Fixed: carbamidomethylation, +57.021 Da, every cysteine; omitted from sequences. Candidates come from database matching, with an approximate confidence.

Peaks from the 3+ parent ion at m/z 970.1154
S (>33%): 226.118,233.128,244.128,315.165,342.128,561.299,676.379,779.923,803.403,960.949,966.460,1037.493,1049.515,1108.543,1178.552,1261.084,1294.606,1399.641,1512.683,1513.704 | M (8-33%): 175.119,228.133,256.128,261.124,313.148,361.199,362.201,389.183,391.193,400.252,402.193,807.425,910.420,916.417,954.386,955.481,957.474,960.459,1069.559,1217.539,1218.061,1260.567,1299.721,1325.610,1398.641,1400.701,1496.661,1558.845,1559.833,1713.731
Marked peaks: {"175.119": "y(1) +R", "391.193": "y(3) +SE", "561.299": "y(5) +GL", "803.403": "y(7) +NQ", "966.460": "y(8) +Y", "1037.493": "y(9) +A", "1108.543": "y(10) +A", "1294.606": "y(12) +GE", "1496.661": "y(14) +SD", "1260.567": "y(24) 2+", "261.124": "b(2) +YP", "389.183": "b(3) +Q", "244.128": "y(4)-NH3 2+", "233.128": "a(2)", "313.148": "internal PQS", "315.165": "internal SVQ"}
Ranked matches: {"YPQSSVQVIGHTDSDGEAAYNQGLSER": "strong"}
Modifications: none; Monoisotopic mass: 2907.3271 Da; Mass error: -0.9 ppm; Explained intensity: 40%; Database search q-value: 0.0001; Source protein: OmpA domain protein (SPO3576, Q5LMI7); Precursor neutral mass: 2907.324 Da; Stretches of unproven order: Y1-P2, S4-D13, S14-D15, G16-E17, N21-Q22, G23-L24, S25-E26

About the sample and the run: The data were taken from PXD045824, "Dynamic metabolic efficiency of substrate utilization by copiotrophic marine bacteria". The study's record names Alteromonas macleodii and Ruegeria pomeroyi DSS-3. The digestion used trypsin. Acquired on Orbitrap Fusion.